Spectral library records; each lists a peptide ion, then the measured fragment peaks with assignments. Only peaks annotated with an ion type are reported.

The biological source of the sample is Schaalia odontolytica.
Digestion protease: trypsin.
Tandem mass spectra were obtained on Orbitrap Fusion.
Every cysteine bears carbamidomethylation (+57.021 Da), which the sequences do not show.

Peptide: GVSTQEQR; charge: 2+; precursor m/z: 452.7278
[748.358 100] y6
[731.338 4] y6-NH3
[661.326 21] y5
[560.277 24] y4
[543.252 6] y4-NH3
[542.270 1] y4-H2O
[443.723 1] parent-H2O++
[432.221 9] y3
[365.677 2] y6-H2O++
[303.177 9] y2
[286.150 2] y2-NH3
[258.106 2] internal QE
[244.129 2] b3
[189.086 2] internal ST
[175.119 6] y1
[171.075 2] internal ST-H2O
[161.091 3] internal ST-CO
[157.097 9] b2
[129.102 35] a2
Conf.: very strong

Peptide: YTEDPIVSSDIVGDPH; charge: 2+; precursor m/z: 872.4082
[1479.697 4] y14
[1350.662 8] y13
[1235.625 89] y12
[1138.574 10] y11
[1025.491 7] y10
[926.421 100] y9
[839.388 10] y8
[818.394 16] b7
[800.381 4] b7-H2O
[752.358 8] y7
[719.322 7] b6
[637.330 13] y6
[606.240 3] b5
[599.303 6] internal PIVSSD
[524.247 21] y5
[509.187 35] b4
[491.176 11] b4-H2O
[425.239 3] internal DPIV
[425.177 21] y4
[403.181 3] internal SSDI
[376.151 5] b3-H2O
[350.147 3] y3-H2O
[346.124 19] internal TED
[326.171 8] internal DPI
[310.212 11] internal PIV
[265.118 26] b2
[253.129 89] y2
[247.107 19] b2-H2O
[237.123 28] a2
[235.119 28] y2-H2O
[211.144 14] internal PI
[183.149 14] internal PI-CO
[156.077 13] y1
[136.075 17] Imm-Y
Conf.: very strong

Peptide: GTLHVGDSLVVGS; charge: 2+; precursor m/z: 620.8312
[1078.584 10] b11
[979.520 100] b10
[961.509 10] b10-H2O
[951.520 10] a10
[880.451 66] b9
[862.440 30] b9-H2O
[852.459 16] a9
[767.369 14] b8
[749.358 6] b8-H2O
[680.334 6] b7
[565.308 2] b6
[508.288 8] b5
[440.728 2] b9++
[431.729 2] b9-H2O++
[409.216 4] b4
[381.221 2] a4
[262.140 6] y3
[215.139 9] internal TL
[201.123 2] internal SL
[173.128 2] internal SL-CO
[163.071 5] y2
[157.097 6] internal VG
[145.061 6] y2-H2O
Conf.: very strong